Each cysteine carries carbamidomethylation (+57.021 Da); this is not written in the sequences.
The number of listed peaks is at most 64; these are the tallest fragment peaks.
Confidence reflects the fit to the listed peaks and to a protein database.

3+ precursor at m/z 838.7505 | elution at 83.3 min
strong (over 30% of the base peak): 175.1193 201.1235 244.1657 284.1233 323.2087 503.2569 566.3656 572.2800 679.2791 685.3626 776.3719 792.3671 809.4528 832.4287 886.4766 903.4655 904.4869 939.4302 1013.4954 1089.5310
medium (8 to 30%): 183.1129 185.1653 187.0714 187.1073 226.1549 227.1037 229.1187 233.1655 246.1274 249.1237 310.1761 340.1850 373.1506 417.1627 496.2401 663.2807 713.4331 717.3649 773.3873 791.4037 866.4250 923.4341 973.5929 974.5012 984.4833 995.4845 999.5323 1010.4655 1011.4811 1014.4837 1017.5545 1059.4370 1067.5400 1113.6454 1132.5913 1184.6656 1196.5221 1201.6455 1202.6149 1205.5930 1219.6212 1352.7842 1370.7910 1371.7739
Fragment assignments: 175.1193: y1, 679.2791: y6, 792.3671: y7, 939.4302: y8, 1010.4655: y9, 1196.5221: y11, 229.1187: b2, 791.4037: b8, 904.4869: b9, 1017.5545: b10, 1132.5913: b11, 1219.6212: b12, 717.3649: b14++, 773.3873: b8-H2O, 886.4766: b9-H2O, 201.1235: a2, 417.1627: internal DSVD
Top hit: EVGTPHGIILDSVDAAFICP[+15.9949]GSSR [0.55]
Measured neutral mass: 2513.230 Da

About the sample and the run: Taxon: Homo sapiens. Peptides were produced with trypsin as the protease. Instrument of acquisition: Q Exactive HF.